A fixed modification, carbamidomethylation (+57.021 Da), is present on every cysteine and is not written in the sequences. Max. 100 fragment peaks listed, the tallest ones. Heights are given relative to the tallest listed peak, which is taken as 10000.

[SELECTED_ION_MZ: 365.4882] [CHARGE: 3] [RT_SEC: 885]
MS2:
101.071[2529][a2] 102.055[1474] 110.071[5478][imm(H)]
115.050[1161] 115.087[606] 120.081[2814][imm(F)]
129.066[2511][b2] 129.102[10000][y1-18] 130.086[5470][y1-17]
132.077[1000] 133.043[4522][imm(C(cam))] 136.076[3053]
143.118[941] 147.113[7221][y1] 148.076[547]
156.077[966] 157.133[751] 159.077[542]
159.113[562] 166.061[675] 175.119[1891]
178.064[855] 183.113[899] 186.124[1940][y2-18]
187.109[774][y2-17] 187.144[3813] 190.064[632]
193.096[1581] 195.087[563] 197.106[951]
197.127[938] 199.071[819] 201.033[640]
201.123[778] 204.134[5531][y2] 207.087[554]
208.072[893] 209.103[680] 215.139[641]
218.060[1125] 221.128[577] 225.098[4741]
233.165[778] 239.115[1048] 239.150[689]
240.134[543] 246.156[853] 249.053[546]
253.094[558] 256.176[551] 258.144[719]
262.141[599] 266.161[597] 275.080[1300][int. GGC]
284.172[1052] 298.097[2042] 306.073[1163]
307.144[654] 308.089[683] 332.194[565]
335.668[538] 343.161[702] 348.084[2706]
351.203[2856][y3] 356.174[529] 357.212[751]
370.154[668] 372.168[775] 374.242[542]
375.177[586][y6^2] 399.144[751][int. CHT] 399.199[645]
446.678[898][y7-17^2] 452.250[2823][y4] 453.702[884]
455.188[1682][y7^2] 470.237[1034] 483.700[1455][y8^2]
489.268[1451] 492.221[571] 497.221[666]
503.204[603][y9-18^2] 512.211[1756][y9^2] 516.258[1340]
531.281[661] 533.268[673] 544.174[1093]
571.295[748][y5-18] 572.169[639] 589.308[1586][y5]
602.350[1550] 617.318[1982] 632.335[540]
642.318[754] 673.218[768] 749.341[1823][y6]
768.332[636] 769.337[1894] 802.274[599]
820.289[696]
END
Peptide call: AGGCCHTFGK - very high, 99%
Modifications: only the fixed ones; Molecular formula: C44H67N15O14S2; Backbone bonds with an ion: 9 of 9; Stretches of unproven order: none

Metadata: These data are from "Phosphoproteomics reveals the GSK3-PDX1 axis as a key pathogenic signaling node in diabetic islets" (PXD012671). Organisms in this study: Homo sapiens and Mus musculus. Recorded for this sample: material: pancreatic islets. Proteins were subjected to digestion with trypsin. Fragmentation was carried out by HCD, with Q Exactive as the instrument.